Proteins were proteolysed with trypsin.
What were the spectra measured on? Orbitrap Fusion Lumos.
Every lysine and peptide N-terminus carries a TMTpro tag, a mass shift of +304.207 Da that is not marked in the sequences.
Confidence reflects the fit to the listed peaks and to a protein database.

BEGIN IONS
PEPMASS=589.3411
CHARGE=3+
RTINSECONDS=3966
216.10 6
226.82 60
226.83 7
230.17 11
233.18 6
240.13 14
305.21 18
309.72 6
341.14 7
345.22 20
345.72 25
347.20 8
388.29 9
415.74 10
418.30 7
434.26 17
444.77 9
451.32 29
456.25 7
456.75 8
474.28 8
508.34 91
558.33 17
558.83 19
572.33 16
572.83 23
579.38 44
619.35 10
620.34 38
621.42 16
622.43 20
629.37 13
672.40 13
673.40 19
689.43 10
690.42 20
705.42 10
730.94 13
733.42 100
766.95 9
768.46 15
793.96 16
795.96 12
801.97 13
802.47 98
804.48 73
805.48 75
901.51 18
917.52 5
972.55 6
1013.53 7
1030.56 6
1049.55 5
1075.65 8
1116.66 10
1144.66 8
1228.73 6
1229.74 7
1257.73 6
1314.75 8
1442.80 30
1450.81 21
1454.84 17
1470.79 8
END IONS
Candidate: EWLPAASQAGK (almost certain)
Modified residues: only the fixed ones; Elemental formula: C68[13C]14H130N16[15N]4O22; Share of listed intensity explained: 32%; Bond coverage: 8 of 10; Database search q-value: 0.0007; Observed mass: 1765.001 Da; Order not shown by the fragments: P4-A5, S7-Q8
Fragment annotation: 451.32 -> y1, 508.34 -> y2, 579.38 -> y3, 434.26 -> b1, 620.34 -> b2, 733.42 -> b3, 901.51 -> b5, 972.55 -> b6, 689.43 -> y4-18, 1314.75 -> y10-18, 705.42 -> a3, 240.13 -> int. PAA, 305.21 -> intact tag